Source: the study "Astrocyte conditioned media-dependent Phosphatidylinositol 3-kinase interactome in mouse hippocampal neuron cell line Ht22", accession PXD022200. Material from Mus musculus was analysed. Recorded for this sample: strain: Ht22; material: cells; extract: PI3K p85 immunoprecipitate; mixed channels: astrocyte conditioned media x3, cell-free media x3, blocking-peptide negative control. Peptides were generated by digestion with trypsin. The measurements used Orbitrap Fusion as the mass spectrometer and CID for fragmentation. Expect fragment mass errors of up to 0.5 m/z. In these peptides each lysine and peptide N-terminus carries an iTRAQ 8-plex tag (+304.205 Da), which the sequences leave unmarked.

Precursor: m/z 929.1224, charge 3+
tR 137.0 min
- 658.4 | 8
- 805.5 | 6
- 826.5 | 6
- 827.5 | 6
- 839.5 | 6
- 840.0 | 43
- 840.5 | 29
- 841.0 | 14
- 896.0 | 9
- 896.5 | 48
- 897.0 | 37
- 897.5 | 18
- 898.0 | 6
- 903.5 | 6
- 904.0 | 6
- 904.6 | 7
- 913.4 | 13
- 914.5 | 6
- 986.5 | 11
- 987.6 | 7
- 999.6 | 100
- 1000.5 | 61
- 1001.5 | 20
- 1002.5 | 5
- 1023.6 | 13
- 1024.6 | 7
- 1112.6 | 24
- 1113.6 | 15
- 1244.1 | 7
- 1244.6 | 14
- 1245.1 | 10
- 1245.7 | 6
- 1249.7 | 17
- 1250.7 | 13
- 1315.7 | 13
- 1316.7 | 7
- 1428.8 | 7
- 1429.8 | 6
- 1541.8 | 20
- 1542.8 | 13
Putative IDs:
- EQQN[Deamidated]AFYEILNMPNLNEEQR - 40%
- EQ[Deamidated]QNAFYEILNMPNLNEEQR - 25%
- EQQ[Deamidated]NAFYEILNMPNLNEEQR - 20%
- another sequence or form - 15%
Protein match: Immunoglobulin G-binding protein A (spa, P38507); Residues: 161-180; Organism: Staphylococcus aureus; Measured neutral mass: 2784.345 Da
Annotated peaks, assuming the first:
y(5)-NH3 or b(8)^2 658.4
b(4) 805.5
y(8) 999.6
y(8)+i 1000.5
b(6) 1023.6
b(6)+i 1024.6
y(18)^2 or y(9)-H2O 1112.6
y(10) 1244.6
b(8) 1315.7
b(8)+i 1316.7
b(9) 1428.8
b(9)+i 1429.8
b(10) 1541.8
b(10)+i 1542.8